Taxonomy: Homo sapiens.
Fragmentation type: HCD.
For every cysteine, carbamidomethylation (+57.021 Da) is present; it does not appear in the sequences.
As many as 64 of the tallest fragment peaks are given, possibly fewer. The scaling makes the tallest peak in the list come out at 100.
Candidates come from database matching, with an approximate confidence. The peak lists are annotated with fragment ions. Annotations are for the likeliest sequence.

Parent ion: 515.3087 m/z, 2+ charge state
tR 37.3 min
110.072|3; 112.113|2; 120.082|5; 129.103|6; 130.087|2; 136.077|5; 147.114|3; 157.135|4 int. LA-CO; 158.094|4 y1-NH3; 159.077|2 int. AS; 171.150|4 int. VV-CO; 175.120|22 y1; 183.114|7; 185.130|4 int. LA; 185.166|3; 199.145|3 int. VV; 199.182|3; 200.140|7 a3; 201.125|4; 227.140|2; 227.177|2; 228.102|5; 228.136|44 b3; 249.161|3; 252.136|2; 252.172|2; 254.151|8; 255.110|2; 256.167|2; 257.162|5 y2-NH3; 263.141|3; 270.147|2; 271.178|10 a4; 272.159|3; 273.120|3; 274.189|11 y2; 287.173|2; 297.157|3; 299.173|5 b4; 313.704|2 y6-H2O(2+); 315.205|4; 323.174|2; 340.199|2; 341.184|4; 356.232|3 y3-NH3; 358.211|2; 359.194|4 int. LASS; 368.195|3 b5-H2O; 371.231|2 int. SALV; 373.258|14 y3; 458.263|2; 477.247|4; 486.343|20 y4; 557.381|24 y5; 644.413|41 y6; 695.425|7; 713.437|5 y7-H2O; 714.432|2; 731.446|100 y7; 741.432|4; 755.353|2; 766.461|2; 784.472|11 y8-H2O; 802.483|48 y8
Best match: GGLASSALVVR - very high
Modified residues: none; Matched intensity: 76%; Backbone bonds with an ion: 8 of 10; Source protein: Amine oxidase [copper-containing] 2 (AOC2, O75106); Protein's organism: Homo sapiens; Residues the ladder does not order: G1-L3